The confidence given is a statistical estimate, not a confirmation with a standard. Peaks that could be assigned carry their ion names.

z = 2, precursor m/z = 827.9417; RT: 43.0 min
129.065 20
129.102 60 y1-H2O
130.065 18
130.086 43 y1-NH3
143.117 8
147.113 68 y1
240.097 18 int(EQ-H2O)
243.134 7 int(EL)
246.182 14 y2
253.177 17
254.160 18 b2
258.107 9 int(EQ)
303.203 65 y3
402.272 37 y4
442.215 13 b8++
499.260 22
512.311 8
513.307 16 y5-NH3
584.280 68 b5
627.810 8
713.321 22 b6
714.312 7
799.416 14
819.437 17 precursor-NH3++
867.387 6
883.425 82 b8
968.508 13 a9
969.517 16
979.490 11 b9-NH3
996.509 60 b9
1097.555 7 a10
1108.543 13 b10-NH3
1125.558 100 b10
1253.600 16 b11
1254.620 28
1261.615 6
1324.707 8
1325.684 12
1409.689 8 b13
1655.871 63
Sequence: RPNTDELGLEQVGVK
Posterior probability: 0.99
Lower-ranked matches: none close
Modified residues: none; Calculated monoisotopic mass: 1653.8686 Da; Error: +0.2 ppm; Explained intensity: 75%; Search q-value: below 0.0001; Residues the ladder does not order: R1-P2, N3-D5, L7-G8

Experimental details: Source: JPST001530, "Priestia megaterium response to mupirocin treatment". Sample source (organism): Priestia megaterium NBRC 15308 = ATCC 14581. Conditions of this sample: strain: NBRC 15308 (ATCC 14581). Proteolysis was carried out with trypsin. The experiment used Q Exactive as its mass spectrometer.